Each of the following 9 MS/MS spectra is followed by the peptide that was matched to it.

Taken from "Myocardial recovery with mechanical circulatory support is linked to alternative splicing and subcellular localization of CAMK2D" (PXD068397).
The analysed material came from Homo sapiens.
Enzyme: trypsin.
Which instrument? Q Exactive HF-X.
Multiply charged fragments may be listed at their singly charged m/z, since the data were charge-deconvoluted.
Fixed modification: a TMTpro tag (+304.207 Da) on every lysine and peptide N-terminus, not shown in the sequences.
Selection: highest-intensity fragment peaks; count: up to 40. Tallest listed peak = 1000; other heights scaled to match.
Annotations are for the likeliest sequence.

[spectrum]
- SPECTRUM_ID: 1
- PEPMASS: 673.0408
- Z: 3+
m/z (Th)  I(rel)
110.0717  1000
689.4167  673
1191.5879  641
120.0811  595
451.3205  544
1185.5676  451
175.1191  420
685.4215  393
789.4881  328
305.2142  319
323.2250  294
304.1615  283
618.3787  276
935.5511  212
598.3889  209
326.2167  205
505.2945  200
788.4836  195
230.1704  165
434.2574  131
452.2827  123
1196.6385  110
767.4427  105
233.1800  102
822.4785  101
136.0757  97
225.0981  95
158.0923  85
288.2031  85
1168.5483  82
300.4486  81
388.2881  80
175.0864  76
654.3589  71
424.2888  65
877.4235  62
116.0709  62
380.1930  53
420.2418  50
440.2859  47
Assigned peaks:
Imm-H: 110.07
b4: 689.42
Imm-F: 120.08
y1: 451.32
y3: 685.42
intact tag: 305.21
b3: 618.38
b6: 935.55
y2: 598.39
b2: 505.29
b5: 788.48
b1: 434.26
y4: 822.48
int(HS): 225.10
Ranking:
1. EAIAVFMEHSFK, 0.99
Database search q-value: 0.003; From protein: Guanylate-binding protein 4 (GBP4, Q96PP9); Observed mass: 2016.101 Da; Order not shown by the fragments: M7-E8

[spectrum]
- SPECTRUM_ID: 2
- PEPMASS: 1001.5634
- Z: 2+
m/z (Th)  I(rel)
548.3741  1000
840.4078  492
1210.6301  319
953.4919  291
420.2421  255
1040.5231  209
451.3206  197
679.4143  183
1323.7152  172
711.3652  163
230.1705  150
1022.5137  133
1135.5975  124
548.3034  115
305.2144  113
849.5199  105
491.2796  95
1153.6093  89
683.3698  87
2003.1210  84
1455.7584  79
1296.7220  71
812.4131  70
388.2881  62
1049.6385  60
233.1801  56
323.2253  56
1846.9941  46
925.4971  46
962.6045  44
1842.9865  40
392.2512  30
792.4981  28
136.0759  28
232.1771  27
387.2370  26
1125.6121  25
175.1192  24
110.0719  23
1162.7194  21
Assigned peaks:
y2: 548.37
b5: 840.41
b9: 1210.63
b6: 953.49
b1: 420.24
b7: 1040.52
y1: 451.32
y3: 679.41
b10: 1323.72
b4: 711.37
b7-H2O: 1022.51
b8-H2O: 1135.60
b3: 548.30
intact tag: 305.21
y5: 849.52
b2: 491.28
b8: 1153.61
a4: 683.37
a5: 812.41
y7: 1049.64
a6: 925.50
y6: 962.60
a1: 392.25
y4: 792.50
Imm-Y: 136.08
a8: 1125.61
y8: 1162.72
Ranking:
1. DAGYEISLGLMPK, 0.99
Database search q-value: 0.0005; From protein: Alpha-aminoadipic semialdehyde synthase, mitochondrial (AASS, Q9UDR5); Observed mass: 2001.112 Da; Order not shown by the fragments: none

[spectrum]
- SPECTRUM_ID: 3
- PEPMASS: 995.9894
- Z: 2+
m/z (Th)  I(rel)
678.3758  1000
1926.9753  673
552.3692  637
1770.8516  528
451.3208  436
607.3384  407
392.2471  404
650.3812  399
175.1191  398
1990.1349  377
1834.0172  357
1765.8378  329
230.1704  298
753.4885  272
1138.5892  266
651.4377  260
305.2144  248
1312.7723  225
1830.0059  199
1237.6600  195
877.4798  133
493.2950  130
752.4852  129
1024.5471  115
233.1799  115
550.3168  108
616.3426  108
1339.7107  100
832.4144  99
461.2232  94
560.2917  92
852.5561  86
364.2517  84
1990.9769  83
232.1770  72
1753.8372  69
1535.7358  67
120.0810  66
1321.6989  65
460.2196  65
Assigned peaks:
b1: 392.25
y1: 175.12
intact tag: 305.21
y5: 616.34
y7: 832.41
a1: 364.25
precursor: 1990.98
y14-CH4SO: 1535.74
Imm-F: 120.08
Ranking:
1. SFGSSLM(ox)ESEVNLDR, 0.90
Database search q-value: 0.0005; From protein: Dystrophin (DMD, P11532); Observed mass: 1989.964 Da; Order not shown by the fragments: F2-E8, S9-E10, V11-D14

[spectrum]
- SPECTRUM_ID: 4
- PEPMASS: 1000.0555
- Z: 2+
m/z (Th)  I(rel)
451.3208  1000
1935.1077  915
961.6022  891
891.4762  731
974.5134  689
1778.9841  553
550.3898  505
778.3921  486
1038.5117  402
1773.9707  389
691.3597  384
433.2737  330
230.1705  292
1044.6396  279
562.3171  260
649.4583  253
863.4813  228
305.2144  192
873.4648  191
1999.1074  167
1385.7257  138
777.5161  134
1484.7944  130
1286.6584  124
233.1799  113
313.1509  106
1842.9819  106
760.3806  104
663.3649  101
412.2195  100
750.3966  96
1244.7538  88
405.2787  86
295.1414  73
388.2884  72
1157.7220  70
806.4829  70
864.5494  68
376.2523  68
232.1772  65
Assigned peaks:
y1: 451.32
y6: 961.60
b5: 891.48
b6-CH4SO: 974.51
y2: 550.39
b4: 778.39
b6: 1038.51
b3: 691.36
b1: 433.27
y7-CH4SO: 1044.64
b2: 562.32
y3: 649.46
a5: 863.48
intact tag: 305.21
b5-H2O: 873.46
precursor: 1999.11
b10-CH4SO: 1385.73
y4: 777.52
b11-CH4SO: 1484.79
b9-CH4SO: 1286.66
int(PSQ): 313.15
b4-H2O: 760.38
a3: 663.36
int(PSQV): 412.22
a4: 750.40
y9-CH4SO: 1244.75
a1: 405.28
int(PSQ-H2O): 295.14
y8-CH4SO: 1157.72
y5: 864.55
Ranking:
1. QEESLM(ox)PSQVVK, 0.99
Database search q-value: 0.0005; From protein: EH domain-containing protein 1 (EHD1, Q9H4M9); Observed mass: 1998.096 Da; Order not shown by the fragments: none

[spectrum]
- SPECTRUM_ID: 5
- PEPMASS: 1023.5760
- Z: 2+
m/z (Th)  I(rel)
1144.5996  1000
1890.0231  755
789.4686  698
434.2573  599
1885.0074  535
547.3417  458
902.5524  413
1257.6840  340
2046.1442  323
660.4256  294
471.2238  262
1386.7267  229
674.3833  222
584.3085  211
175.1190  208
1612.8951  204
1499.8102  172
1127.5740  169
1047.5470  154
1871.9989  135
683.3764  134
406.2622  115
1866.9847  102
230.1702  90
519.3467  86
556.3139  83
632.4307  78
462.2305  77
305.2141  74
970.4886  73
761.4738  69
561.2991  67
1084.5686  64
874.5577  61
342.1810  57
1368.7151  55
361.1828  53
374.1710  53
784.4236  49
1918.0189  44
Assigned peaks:
y10: 1144.60
b4: 789.47
b1: 434.26
b2: 547.34
b5: 902.55
y11: 1257.68
precursor: 2046.14
b3: 660.43
int(PPFE): 471.22
y12: 1386.73
y6: 674.38
int(PPFEI): 584.31
y1: 175.12
y14: 1612.90
y13: 1499.81
y10-NH3: 1127.57
y9: 1047.55
int(PPFEIV): 683.38
a1: 406.26
a2: 519.35
a3: 632.43
y4: 462.23
intact tag: 305.21
a4: 761.47
y5: 561.30
a5: 874.56
int(PPF): 342.18
y12-H2O: 1368.72
y3: 361.18
int(PFE): 374.17
Ranking:
1. ELIELPPFEIVTGER, 0.99
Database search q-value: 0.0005; From protein: C->U-editing enzyme APOBEC-2 (APOBEC2, Q9Y235); Observed mass: 2045.137 Da; Order not shown by the fragments: P7-E9, G13-E14

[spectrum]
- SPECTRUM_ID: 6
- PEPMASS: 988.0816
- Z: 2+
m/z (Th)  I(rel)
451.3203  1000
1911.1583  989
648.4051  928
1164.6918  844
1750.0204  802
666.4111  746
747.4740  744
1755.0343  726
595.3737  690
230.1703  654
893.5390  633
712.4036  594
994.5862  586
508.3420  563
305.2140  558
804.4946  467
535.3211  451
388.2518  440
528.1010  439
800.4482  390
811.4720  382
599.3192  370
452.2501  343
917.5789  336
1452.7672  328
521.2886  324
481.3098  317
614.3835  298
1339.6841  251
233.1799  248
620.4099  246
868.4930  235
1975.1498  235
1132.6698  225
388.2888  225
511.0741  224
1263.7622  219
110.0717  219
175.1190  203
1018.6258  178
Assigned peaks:
y1: 451.32
y4-H2O: 648.41
y10: 1164.69
y4: 666.41
b4-CH4SO: 747.47
y3: 595.37
y7: 893.54
b3: 712.40
y8: 994.59
y2: 508.34
intact tag: 305.21
b5-CH4SO: 804.49
b2-CH4SO: 535.32
b4: 811.47
b2: 599.32
b1: 452.25
b6-CH4SO: 917.58
b5: 868.49
precursor: 1975.15
b9-CH4SO: 1132.67
y11: 1263.76
b7-CH4SO: 1018.63
Ranking:
1. M(ox)FLVGLTGGIASGK, 0.99
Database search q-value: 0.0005; From protein: Dephospho-CoA kinase domain-containing protein (DCAKD, Q8WVC6); Observed mass: 1974.149 Da; Order not shown by the fragments: G8-I10

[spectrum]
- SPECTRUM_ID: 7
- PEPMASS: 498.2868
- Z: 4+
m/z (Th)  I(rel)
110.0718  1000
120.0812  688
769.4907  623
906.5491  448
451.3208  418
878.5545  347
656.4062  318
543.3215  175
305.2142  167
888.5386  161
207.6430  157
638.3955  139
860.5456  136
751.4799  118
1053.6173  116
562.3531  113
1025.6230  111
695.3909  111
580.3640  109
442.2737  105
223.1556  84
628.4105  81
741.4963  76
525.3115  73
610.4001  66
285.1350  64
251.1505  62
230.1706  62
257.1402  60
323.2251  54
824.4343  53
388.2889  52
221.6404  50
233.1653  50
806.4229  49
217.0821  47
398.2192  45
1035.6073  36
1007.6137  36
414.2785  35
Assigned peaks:
Imm-H: 110.07
Imm-F: 120.08
b4: 769.49
b5: 906.55
y1: 451.32
a5: 878.55
b3: 656.41
b2: 543.32
intact tag: 305.21
b5-H2O: 888.54
b3-H2O: 638.40
b4-H2O: 751.48
b6: 1053.62
y2-H2O: 562.35
a6: 1025.62
y3: 695.39
y2: 580.36
b1: 442.27
int(LH-CO): 223.16
a3: 628.41
a4: 741.50
b2-H2O: 525.31
int(HF): 285.14
int(LH): 251.15
int(HF-CO): 257.14
y4: 824.43
b1++: 221.64
y4-H2O: 806.42
int(LHF): 398.22
b6-H2O: 1035.61
a1: 414.28
Ranking:
1. HTLLHFLEDEK, 0.99
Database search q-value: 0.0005; From protein: Translocation protein SEC63 homolog (SEC63, Q9UGP8); Observed mass: 1989.118 Da; Order not shown by the fragments: none

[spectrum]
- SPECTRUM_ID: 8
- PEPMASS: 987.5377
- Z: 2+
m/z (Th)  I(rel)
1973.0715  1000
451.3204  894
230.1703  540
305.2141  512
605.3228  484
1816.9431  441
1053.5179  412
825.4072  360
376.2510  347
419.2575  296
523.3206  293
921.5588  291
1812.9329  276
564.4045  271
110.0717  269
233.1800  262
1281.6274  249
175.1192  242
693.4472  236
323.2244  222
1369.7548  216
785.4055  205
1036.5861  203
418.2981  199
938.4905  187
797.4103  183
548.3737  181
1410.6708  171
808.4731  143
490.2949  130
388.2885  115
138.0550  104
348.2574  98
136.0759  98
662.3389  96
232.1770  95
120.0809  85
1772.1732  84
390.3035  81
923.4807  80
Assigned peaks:
y1: 451.32
intact tag: 305.21
b3: 605.32
b7: 1053.52
b5: 825.41
b1: 419.26
y5: 921.56
y2: 564.40
b9: 1281.63
y3: 693.45
y9: 1369.75
y6: 1036.59
b6: 938.49
a5: 797.41
b10: 1410.67
y4: 808.47
b2: 490.29
Imm-Y: 136.08
b4: 662.34
Ranking:
1. NADGYIDLDELK, 0.99
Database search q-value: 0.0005; From protein: Troponin C, slow skeletal and cardiac muscles (TNNC1, P63316); Observed mass: 1973.061 Da; Order not shown by the fragments: none

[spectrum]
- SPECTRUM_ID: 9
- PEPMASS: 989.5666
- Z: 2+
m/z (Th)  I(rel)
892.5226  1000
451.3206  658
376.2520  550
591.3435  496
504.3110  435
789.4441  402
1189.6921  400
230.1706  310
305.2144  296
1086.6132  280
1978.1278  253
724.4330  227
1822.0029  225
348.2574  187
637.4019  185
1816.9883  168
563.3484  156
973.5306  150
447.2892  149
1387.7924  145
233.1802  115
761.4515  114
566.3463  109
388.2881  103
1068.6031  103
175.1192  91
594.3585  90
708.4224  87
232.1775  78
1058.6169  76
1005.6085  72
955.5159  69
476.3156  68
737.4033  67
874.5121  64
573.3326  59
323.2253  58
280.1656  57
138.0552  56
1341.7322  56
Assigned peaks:
y5: 892.52
y1: 451.32
b1: 376.25
b3: 591.34
b2: 504.31
b5: 789.44
y8: 1189.69
intact tag: 305.21
b8: 1086.61
precursor: 1978.13
y3: 724.43
a1: 348.26
y2: 637.40
a3: 563.35
b7: 973.53
y10: 1387.79
a5: 761.45
b8-H2O: 1068.60
a8: 1058.62
y6: 1005.61
b7-H2O: 955.52
a2: 476.32
y5-H2O: 874.51
b3-H2O: 573.33
b11: 1341.73
Ranking:
1. AQSPTPSLPASWK, 0.99
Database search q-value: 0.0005; From protein: Synaptopodin-2 (SYNPO2, Q9UMS6); Observed mass: 1977.119 Da; Order not shown by the fragments: P4-T5, P6-S7, P9-A10